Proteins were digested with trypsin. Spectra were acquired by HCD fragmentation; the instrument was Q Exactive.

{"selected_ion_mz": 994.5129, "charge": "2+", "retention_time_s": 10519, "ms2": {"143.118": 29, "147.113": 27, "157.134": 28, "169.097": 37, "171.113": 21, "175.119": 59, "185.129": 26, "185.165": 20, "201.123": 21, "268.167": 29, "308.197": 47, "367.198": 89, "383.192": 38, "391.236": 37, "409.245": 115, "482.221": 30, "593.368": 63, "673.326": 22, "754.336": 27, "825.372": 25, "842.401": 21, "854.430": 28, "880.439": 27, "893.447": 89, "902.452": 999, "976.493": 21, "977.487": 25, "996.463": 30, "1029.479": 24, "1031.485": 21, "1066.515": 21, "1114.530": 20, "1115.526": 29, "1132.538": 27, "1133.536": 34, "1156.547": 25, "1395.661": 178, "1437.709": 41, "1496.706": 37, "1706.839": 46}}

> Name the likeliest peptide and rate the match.
ALPPLTPMTGALASGGAN[Deamidated]GYK [firm, 98%]

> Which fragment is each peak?
y1	147.11
y3	367.20
y4	482.22
y8	754.34
y9	825.37
y12	1066.52
y15	1395.66
y16	1496.71
y18	1706.84
y19^2	902.45
b2	185.13
b6	593.37
y19-H2O^2	893.45
a2	157.13
int. LPP	308.20
int. PPLT	409.25

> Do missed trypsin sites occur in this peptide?
Zero missed sites.

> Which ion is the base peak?
Identity of m/z 902.452: y19^2 - the last 19 residues (PPLTPMTGALASGGANGYK), charge 2+.

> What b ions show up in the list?
b2 and b6.